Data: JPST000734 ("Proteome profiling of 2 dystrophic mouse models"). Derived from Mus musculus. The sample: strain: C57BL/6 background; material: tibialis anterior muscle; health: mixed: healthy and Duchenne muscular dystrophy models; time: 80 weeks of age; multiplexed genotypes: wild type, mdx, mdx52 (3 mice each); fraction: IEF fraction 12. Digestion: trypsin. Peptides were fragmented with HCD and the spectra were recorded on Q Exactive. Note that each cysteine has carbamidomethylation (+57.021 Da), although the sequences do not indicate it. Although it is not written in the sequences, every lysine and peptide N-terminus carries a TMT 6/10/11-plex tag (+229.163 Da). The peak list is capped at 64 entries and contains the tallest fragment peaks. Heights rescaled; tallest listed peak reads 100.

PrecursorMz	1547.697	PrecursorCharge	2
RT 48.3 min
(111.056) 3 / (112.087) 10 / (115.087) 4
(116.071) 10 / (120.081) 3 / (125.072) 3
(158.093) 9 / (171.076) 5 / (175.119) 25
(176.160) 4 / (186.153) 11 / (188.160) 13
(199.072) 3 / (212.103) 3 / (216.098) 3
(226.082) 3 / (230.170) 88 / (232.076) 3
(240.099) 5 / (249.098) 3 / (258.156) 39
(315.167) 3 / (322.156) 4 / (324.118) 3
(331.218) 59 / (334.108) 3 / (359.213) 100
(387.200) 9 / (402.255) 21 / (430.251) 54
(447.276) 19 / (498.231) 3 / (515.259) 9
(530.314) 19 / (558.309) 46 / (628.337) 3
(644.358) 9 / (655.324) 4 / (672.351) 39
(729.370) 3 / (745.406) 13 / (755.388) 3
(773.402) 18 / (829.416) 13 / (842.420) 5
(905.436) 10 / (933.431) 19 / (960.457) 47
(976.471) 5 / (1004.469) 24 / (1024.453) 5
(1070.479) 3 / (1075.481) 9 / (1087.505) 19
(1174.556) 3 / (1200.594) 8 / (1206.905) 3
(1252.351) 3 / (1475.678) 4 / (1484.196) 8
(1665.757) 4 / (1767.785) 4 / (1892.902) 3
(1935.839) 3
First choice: EAQNTCAM[+15.9949]LTTFNEVDMSNIQEM[+15.9949]R, 75%; or EAQNTCAM[+15.9949]LTTFNEVDM[+15.9949]SNIQEMR, 10%
Species: Mus musculus
Neutral mass: 3093.379 Da
Peak annotations, taking the likeliest candidate: immonium R-17 (112.087) | immonium F (120.081) | y1-17 (158.093) | y1 (175.119) | internal NT (216.098) | tag ion (230.170) | internal CA (232.076) | y2-64 (258.156) | internal SNI (315.167) | y2 (322.156) | a1 (331.218) | internal DMS (334.108) | b1 (359.213) | y3-64 (387.200) | a2 (402.255) | b2 (430.251) | y4-64 (515.259) | a3 (530.314) | b3 (558.309) | y5-64 (628.337) | a4 (644.358) | b4-17 (655.324) | b4 (672.351) | a5 (745.406) | b5-18 (755.388) | b5 (773.402) | y7-64 (829.416) | a6 (905.436) | b6 (933.431) | y8-64 (960.457) | a7 (976.471) | b7 (1004.469) | y8 (1024.453) | y9-64 (1075.481) | b8-64 (1087.505) | y10-64 (1174.556) | b9-64 (1200.594) | y14-64 (1665.757)